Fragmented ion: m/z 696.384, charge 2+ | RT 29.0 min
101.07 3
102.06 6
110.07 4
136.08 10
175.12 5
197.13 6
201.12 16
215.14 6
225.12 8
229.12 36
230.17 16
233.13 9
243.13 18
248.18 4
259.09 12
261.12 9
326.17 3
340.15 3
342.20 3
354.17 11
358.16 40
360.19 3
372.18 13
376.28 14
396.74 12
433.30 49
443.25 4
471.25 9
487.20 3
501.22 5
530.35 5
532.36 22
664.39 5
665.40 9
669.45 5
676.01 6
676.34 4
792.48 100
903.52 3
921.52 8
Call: VEELEPYVGK[+229.1629] - secure, 99%
Mods: a TMT 6/10/11-plex tag on K10; Formula: C61[13C]4H103N12[15N]O20; Share of listed intensity explained: 87%; Backbone bonds with an ion: 7 of 9
Annotation: 792.48 -> y5 | 433.30 -> y2 | 358.16 -> b3 | 229.12 -> b2 | 532.36 -> y3 | 243.13 -> internal EL | 230.17 -> tag ion | 201.12 -> a2 | 376.28 -> y1 | 372.18 -> internal EEL | 259.09 -> internal EE | 396.74 -> y5++ | 354.17 -> internal EEL-H2O | 136.08 -> immonium Y | 261.12 -> internal PY | 471.25 -> b4 | 233.13 -> internal PY-CO | 921.52 -> y6 | 225.12 -> internal EL-H2O | 215.14 -> internal EL-CO | 102.06 -> immonium E | 501.22 -> internal EELE | 443.25 -> a4 | 340.15 -> b3-H2O | 903.52 -> y6-H2O | 360.19 -> internal PYV

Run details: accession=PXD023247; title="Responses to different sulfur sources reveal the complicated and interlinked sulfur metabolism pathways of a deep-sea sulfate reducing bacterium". Sample origin: Oceanidesulfovibrio marinus. Cleaved with trypsin. Which instrument and fragmentation? Q Exactive Plus and HCD.